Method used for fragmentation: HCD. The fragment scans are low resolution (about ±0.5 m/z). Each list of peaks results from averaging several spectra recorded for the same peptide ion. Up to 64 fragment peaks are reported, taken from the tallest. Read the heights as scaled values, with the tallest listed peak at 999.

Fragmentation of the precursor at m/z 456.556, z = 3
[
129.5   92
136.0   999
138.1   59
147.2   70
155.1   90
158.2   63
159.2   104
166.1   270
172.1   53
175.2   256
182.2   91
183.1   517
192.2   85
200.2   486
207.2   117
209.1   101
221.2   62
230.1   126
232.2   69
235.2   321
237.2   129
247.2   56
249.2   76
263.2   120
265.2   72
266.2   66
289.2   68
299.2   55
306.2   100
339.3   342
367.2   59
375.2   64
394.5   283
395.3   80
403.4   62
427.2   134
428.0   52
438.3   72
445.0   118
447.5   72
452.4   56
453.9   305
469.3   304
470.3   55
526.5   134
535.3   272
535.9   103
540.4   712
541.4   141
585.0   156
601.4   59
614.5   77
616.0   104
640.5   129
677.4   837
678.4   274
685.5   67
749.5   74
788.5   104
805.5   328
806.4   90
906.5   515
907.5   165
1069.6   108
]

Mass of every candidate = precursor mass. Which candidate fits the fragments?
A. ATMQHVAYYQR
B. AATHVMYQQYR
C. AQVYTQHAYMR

C - AQVYTQHAYMR. Ion types: b and y; matched: 1 for A, 3 for B and 16 for C.

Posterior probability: 99%
Peak identities: 136.0 immonium Y | 158.2 y1-NH3 | 172.1 a2 | 175.2 y1 | 182.2 b2-H2O | 183.1 b2-NH3 | 200.2 b2 | 235.2 y3++ | 289.2 y2-NH3 | 299.2 b3 | 306.2 y2 | 339.3 y5++ | 403.4 y6++ | 445.0 y7-H2O++ | 452.4 y3-NH3 | 453.9 y7++ | 469.3 y3 | 470.3 y3 13C | 526.5 y8-H2O++ | 535.3 y8++ | 540.4 y4 | 541.4 y4 13C | 585.0 y9++ | 677.4 y5 | 678.4 y5 13C | 788.5 y6-NH3 | 805.5 y6 | 806.4 y6 13C | 906.5 y7 | 907.5 y7 13C | 1069.6 y8